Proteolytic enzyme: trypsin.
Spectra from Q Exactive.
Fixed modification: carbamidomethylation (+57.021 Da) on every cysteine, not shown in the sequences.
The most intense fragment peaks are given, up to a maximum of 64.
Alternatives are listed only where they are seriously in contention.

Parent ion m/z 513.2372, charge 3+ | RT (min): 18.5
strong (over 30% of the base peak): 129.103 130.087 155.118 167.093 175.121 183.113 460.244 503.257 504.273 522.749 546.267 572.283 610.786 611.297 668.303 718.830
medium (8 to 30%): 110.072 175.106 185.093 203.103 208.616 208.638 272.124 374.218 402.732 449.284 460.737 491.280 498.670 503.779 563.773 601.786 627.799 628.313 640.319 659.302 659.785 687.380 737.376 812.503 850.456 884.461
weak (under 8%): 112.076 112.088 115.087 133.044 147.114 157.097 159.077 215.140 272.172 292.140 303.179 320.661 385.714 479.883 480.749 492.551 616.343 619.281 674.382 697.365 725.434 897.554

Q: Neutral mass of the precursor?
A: It is 1536.690 Da, since (m/z − 1.00728) × 3 gives that value.

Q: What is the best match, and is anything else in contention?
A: TTDEGDDKDRVMR - high

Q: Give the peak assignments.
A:
112.09 → Imm-R-NH3
175.11 → a2
175.12 → y1
185.09 → b2-H2O
203.10 → b2
402.73 → y6++
460.24 → y7++
546.27 → y9++
601.79 → y10-H2O++
610.79 → y10++
659.30 → y11-H2O++
659.79 → y11-NH3++
668.30 → y11++
718.83 → y12++

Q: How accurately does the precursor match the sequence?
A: A theoretical m/z of 513.2352 puts the error at +3.9 ppm.